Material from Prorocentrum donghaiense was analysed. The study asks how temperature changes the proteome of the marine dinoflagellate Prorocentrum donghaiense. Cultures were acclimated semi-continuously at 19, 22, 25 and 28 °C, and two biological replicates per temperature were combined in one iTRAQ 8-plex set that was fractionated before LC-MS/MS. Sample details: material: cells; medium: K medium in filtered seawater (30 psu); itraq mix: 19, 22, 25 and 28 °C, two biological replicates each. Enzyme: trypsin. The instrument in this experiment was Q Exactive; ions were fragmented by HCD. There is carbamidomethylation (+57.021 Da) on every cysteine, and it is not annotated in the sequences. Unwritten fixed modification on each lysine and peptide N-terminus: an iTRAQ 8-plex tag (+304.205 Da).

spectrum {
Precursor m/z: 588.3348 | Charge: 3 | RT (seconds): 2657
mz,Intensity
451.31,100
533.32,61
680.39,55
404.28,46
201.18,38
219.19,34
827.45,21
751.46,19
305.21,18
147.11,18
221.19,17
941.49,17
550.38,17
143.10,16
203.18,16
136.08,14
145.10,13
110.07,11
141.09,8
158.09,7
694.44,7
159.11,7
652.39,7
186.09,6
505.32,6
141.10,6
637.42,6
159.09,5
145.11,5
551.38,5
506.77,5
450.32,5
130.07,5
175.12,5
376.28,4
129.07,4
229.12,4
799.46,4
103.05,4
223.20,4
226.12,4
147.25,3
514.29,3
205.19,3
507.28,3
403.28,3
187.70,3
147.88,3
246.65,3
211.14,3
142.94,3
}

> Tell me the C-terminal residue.
K, lysine.

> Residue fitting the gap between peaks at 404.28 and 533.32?
They sit 129.04 apart, and that matches glutamate (E) (residue mass 129.04).

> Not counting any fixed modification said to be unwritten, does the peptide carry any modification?
No.

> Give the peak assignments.
451.31  y1+
550.38  y2+
751.46  y5+
404.28  b1+
533.32  b2+
680.39  b3+
827.45  b4+
941.49  b5+
376.28  a1+
505.32  a2+
652.39  a3+
799.46  a4+
129.07  int(AG)
158.09  int(NA-CO)
186.09  int(NA)
305.21  whole tag

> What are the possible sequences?
  VEFFNAGGSVK - 0.99

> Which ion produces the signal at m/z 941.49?
It is b5+ at m/z 941.49: the first 5 residues (VEFFN), charge 1+.

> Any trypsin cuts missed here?
Missed sites: 0.